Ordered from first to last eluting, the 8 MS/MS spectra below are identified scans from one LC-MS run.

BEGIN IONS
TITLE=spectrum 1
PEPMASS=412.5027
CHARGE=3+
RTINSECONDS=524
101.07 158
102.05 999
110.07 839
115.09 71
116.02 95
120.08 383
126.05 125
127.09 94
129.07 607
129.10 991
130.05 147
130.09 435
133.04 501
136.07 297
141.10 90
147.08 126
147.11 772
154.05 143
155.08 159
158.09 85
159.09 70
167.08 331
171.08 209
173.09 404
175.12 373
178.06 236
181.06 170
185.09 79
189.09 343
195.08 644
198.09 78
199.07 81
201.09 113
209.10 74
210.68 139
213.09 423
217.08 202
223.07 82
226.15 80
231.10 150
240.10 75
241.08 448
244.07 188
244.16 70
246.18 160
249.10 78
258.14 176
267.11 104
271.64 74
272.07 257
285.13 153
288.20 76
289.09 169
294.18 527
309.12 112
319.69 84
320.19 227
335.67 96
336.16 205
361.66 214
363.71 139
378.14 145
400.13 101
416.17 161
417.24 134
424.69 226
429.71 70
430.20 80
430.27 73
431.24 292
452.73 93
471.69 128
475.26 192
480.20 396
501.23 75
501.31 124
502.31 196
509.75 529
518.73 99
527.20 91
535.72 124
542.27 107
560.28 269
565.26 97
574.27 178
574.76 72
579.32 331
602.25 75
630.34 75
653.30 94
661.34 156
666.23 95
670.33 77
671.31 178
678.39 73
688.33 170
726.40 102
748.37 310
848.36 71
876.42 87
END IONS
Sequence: EEEC(+57.02)QEHFK [high, 99%]
Ion assignments: 147.11 = y1, 294.18 = y2, 431.24 = y3, 560.28 = y4, 688.33 = y5, 848.36 = y6, 424.69 = y6(2+), 129.10 = y1-H2O, 130.09 = y1-NH3, 542.27 = y4-H2O, 271.64 = y4-H2O(2+), 670.33 = y5-H2O, 671.31 = y5-NH3, 335.67 = y5-H2O(2+), 336.16 = y5-NH3(2+), 416.17 = y6-NH3(2+), 480.20 = y7-H2O(2+), 241.08 = b2-H2O, 102.05 = a1, 231.10 = a2, 101.07 = imm. Q, 110.07 = imm. H, 120.08 = imm. F, 133.04 = imm. C(cam)

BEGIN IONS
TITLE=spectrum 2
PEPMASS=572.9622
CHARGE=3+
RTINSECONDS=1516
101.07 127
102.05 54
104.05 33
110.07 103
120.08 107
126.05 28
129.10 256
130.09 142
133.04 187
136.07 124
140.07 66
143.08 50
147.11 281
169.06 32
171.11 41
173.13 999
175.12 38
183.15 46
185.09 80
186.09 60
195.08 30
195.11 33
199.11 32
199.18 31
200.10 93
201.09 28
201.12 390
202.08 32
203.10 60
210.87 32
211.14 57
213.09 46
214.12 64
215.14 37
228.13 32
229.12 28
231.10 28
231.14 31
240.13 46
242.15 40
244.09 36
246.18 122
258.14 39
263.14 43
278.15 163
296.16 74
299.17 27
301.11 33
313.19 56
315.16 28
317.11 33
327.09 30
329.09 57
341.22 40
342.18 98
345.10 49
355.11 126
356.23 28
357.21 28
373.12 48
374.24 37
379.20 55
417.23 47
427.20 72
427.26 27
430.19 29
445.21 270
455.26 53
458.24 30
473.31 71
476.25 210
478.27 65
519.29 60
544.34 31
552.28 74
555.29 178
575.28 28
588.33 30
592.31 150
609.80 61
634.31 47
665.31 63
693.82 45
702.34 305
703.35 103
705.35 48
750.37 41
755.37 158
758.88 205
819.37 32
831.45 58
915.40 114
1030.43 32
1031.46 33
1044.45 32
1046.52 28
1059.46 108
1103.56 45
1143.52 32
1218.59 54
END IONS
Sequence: SLLGQDGSQKDDVQVK [high, 99%]
Ion assignments: 147.11 = y1, 246.18 = y2, 374.24 = y3, 473.31 = y4, 588.33 = y5, 831.45 = y7, 1103.56 = y10, 552.28 = y10(2+), 1218.59 = y11, 609.80 = y11(2+), 702.34 = y13(2+), 758.88 = y14(2+), 201.12 = b2, 129.10 = y1-H2O, 130.09 = y1-NH3, 356.23 = y3-H2O, 357.21 = y3-NH3, 665.31 = y12-NH3(2+), 693.82 = y13-NH3(2+), 750.37 = y14-NH3(2+), 173.13 = a2, 299.17 = internal-LGQ, 301.11 = internal-GQD, 101.07 = imm. Q

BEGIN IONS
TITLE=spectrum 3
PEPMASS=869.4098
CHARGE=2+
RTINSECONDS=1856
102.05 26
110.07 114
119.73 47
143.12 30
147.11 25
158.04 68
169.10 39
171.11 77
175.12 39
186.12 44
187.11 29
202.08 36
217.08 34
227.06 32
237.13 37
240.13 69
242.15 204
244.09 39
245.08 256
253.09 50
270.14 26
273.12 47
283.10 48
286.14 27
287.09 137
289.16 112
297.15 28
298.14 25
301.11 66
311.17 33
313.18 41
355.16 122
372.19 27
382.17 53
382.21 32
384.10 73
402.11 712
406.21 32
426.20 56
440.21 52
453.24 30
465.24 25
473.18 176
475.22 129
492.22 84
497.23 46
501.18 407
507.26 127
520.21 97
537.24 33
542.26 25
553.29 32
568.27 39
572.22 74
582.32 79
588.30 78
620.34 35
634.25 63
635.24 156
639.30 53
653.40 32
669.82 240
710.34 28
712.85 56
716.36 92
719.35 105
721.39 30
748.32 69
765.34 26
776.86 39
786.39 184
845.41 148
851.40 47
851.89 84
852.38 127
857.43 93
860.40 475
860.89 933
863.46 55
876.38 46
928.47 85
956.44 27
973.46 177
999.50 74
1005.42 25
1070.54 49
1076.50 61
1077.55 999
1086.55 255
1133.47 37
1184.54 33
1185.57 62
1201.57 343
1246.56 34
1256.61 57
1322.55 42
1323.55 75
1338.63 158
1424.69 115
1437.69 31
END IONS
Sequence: QGDVHDLQEQLGEGGR [high, 99%]
Ion assignments: 175.12 = y1, 289.16 = y3, 475.22 = y5, 588.30 = y6, 716.36 = y7, 845.41 = y8, 973.46 = y9, 1086.55 = y10, 1201.57 = y11, 1338.63 = y12, 669.82 = y12(2+), 1437.69 = y13, 719.35 = y13(2+), 776.86 = y14(2+), 301.11 = b3, 537.24 = b5, 765.34 = b7, 956.44 = y9-NH3, 1184.54 = y11-NH3, 710.34 = y13-H2O(2+), 283.10 = b3-H2O, 382.17 = b4-H2O, 520.21 = b5-NH3, 634.25 = b6-H2O, 635.24 = b6-NH3, 748.32 = b7-NH3, 876.38 = b8-NH3, 1005.42 = b9-NH3, 1133.47 = b10-NH3, 1246.56 = b11-NH3, 273.12 = a3, 860.40 = prec-H2O(2+), 860.89 = prec-NH3(2+), 143.12 = internal-LG-CO, 171.11 = internal-LG, 237.13 = internal-VH, 242.15 = internal-LQ, 244.09 = internal-GEG, 253.09 = internal-HD, 465.24 = internal-VHDL, 102.05 = imm. E, 110.07 = imm. H

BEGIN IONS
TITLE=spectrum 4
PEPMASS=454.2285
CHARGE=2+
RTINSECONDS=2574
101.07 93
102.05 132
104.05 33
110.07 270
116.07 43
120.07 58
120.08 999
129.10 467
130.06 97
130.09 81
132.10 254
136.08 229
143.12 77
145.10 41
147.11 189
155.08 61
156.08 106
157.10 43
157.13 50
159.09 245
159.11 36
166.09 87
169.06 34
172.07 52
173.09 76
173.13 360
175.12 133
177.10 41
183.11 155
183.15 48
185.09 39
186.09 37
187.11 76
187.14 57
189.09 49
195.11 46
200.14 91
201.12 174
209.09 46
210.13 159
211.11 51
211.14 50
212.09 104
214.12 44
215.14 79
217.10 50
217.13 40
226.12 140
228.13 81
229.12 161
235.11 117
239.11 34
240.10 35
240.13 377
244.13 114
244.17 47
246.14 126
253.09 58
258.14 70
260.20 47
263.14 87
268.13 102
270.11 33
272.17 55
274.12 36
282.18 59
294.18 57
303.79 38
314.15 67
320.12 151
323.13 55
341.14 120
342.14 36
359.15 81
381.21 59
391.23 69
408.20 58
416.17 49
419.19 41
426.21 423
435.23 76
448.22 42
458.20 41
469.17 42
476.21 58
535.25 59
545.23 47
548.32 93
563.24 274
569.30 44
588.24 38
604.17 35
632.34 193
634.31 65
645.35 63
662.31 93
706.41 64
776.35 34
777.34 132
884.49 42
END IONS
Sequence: DKDGFVNL [high, 99%]
Ion assignments: 132.10 = y1, 246.14 = y2, 244.13 = b2, 359.15 = b3, 416.17 = b4, 563.24 = b5, 662.31 = b6, 776.35 = b7, 228.13 = y2-H2O, 229.12 = y2-NH3, 226.12 = b2-H2O, 341.14 = b3-H2O, 545.23 = b5-H2O, 535.25 = a5, 634.31 = a6, 320.12 = internal-DGF, 419.19 = internal-DGFV, 448.22 = internal-KDGF, 120.08 = imm. F

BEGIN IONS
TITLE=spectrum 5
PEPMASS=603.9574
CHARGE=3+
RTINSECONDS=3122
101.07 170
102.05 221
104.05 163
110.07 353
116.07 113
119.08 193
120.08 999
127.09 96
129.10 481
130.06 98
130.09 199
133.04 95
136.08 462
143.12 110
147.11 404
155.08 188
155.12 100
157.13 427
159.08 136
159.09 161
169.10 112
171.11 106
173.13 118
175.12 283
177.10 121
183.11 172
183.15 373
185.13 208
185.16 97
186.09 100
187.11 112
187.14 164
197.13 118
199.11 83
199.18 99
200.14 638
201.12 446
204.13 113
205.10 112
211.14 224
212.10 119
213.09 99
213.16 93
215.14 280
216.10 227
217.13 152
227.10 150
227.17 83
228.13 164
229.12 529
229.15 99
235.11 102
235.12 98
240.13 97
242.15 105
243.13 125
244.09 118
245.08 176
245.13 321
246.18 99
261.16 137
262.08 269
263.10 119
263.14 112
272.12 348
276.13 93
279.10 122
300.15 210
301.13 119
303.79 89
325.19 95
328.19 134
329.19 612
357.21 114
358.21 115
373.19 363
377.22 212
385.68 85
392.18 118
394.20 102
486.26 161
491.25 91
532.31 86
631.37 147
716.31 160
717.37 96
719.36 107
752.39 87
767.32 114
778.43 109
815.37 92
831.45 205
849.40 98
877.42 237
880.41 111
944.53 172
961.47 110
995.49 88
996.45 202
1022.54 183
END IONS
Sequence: FPHYGNVNEDFIMVK [fairly high, 90%]
Ion assignments: 147.11 = y1, 246.18 = y2, 377.22 = y3, 752.39 = y6, 995.49 = y8, 245.13 = b2, 716.31 = b6, 815.37 = b7, 129.10 = y1-H2O, 130.09 = y1-NH3, 229.15 = y2-NH3, 217.13 = a2, 102.05 = imm. E, 104.05 = imm. M, 110.07 = imm. H, 120.08 = imm. F, 136.08 = imm. Y

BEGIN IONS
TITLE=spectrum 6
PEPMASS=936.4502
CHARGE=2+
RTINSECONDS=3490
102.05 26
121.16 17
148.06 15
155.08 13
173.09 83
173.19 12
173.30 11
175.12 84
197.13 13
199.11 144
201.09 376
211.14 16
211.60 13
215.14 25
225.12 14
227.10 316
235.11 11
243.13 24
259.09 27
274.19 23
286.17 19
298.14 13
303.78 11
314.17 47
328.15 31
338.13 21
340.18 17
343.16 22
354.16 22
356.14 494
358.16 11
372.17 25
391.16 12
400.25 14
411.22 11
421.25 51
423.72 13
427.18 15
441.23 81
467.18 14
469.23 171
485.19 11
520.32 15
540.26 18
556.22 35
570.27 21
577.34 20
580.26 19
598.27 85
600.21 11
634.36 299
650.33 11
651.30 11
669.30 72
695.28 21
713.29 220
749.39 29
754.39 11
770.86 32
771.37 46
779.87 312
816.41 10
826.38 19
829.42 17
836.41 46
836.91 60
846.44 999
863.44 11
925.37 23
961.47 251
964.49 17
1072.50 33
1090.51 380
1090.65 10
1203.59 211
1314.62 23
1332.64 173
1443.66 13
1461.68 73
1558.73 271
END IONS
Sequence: AEIPEEIEDPDGGVFVR [high, 99%]
Ion assignments: 175.12 = y1, 274.19 = y2, 421.25 = y3, 520.32 = y4, 577.34 = y5, 634.36 = y6, 749.39 = y7, 846.44 = y8, 423.72 = y8(2+), 961.47 = y9, 1090.51 = y10, 1203.59 = y11, 1332.64 = y12, 1461.68 = y13, 1558.73 = y14, 779.87 = y14(2+), 836.41 = y15(2+), 201.09 = b2, 314.17 = b3, 411.22 = b4, 540.26 = b5, 669.30 = b6, 829.42 = y8-NH3, 1072.50 = y10-H2O, 1314.62 = y12-H2O, 1443.66 = y13-H2O, 770.86 = y14-H2O(2+), 651.30 = b6-H2O, 173.09 = a2, 286.17 = a3, 199.11 = internal-PE-CO, 211.14 = internal-IP, 215.14 = internal-EI-CO, 225.12 = internal-EI-H2O, 227.10 = internal-PE, 243.13 = internal-EI, 259.09 = internal-EE, 338.13 = internal-PEE-H2O, 340.18 = internal-EIP, 354.16 = internal-EEI-H2O, 356.14 = internal-PEE, 358.16 = internal-IED, 372.17 = internal-EEI, 469.23 = internal-EIPE, 598.27 = internal-PEEIE, 713.29 = internal-PEEIED, 102.05 = imm. E, 771.37 = y14-H2O(2+)+i, 836.91 = y15(2+)+i

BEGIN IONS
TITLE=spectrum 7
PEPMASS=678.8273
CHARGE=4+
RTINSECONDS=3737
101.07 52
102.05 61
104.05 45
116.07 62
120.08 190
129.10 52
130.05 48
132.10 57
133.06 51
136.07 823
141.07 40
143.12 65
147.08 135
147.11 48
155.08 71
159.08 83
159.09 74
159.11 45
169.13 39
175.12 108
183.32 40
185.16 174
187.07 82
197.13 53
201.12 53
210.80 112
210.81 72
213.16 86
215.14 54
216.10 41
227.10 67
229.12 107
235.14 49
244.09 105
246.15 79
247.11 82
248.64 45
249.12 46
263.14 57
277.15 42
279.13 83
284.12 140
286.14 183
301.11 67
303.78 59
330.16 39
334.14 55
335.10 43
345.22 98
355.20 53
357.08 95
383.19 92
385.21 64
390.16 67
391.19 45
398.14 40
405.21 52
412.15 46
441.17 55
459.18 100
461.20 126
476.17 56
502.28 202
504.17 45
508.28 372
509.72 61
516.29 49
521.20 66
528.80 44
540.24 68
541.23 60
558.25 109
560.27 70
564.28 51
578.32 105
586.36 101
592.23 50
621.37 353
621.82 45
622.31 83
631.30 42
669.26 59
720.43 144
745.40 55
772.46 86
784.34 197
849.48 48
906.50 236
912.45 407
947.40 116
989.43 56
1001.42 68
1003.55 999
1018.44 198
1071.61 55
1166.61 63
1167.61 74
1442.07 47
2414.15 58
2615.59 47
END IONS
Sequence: ASN(+0.98)GQVPEYAVAGGENYPGEVLYVAR picked at isotope +1 [fairly high, 85%]
Ion assignments: 175.12 = y1, 246.15 = y2, 345.22 = y3, 508.28 = y4, 621.37 = y5, 720.43 = y6, 849.48 = y7, 906.50 = y8, 1003.55 = y9, 502.28 = y9(2+), 1166.61 = y10, 159.08 = b2, 459.18 = b5, 558.25 = b6, 784.34 = b8, 947.40 = b9, 1018.44 = b10, 141.07 = b2-H2O, 441.17 = b5-H2O, 540.24 = b6-H2O, 541.23 = b6-NH3, 1001.42 = b10-NH3, 155.08 = internal-PG, 169.13 = internal-VP-CO, 185.16 = internal-VL-CO, 187.07 = internal-GE, 197.13 = internal-VP, 201.12 = internal-EV-CO, 213.16 = internal-VL, 227.10 = internal-PE, 229.12 = internal-EV, 235.14 = internal-YV-CO, 244.09 = internal-EN, 263.14 = internal-YV, 277.15 = internal-LY, 284.12 = internal-PGE, 286.14 = internal-GEV, 301.11 = internal-N(+0.98)GQ, 383.19 = internal-PGEV, 390.16 = internal-PEY, 405.21 = internal-YAVA, 461.20 = internal-PEYA, 560.27 = internal-PEYAV, 631.30 = internal-PEYAVA, 101.07 = imm. Q, 102.05 = imm. E, 136.07 = imm. Y, 1167.61 = y10+i

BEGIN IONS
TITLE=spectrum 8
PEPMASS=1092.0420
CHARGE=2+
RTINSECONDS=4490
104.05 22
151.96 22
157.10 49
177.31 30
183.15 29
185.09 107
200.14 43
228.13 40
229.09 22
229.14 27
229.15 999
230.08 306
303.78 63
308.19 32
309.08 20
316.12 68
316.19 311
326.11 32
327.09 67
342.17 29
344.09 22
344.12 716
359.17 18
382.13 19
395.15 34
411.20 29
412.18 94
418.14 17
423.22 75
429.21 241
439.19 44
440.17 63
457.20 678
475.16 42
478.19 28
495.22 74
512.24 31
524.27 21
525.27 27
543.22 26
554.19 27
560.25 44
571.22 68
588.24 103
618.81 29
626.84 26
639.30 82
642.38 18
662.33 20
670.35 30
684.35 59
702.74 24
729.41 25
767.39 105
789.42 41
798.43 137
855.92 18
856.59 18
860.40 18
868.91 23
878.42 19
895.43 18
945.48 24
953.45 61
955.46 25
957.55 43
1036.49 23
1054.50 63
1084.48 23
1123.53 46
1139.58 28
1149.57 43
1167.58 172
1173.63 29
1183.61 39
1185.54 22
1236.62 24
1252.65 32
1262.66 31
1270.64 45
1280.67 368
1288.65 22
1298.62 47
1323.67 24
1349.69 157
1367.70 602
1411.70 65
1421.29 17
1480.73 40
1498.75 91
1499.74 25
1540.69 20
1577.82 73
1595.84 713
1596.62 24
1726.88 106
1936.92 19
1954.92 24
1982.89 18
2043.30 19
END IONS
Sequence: DNNIMPPLDTDKGETLLSPL [high, 99%]
Ion assignments: 229.15 = y2, 316.19 = y3, 957.55 = y9, 1173.63 = y11, 1288.65 = y12, 1595.84 = y15, 798.43 = y15(2+), 1726.88 = y16, 230.08 = b2, 344.12 = b3, 457.20 = b4, 588.24 = b5, 895.43 = b8, 1540.69 = b14, 1954.92 = b18, 1270.64 = y12-H2O, 1577.82 = y15-H2O, 789.42 = y15-H2O(2+), 326.11 = b3-H2O, 327.09 = b3-NH3, 439.19 = b4-H2O, 440.17 = b4-NH3, 571.22 = b5-NH3, 868.91 = b16-H2O(2+), 1936.92 = b18-H2O, 316.12 = a3, 429.21 = a4, 560.25 = a5, 157.10 = internal-SP-CO, 185.09 = internal-SP, 200.14 = internal-NI-CO, 228.13 = internal-NI, 229.09 = internal-NN, 308.19 = internal-PPL, 342.17 = internal-NNI, 359.17 = internal-NIM, 423.22 = internal-PPLD, 524.27 = internal-PPLDT, 639.30 = internal-PPLDTD, 104.05 = imm. M

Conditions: The biological source of the sample is Actinia fragacea. The digestion used trypsin. Recorded with HCD fragmentation (instrument: Q Exactive HF).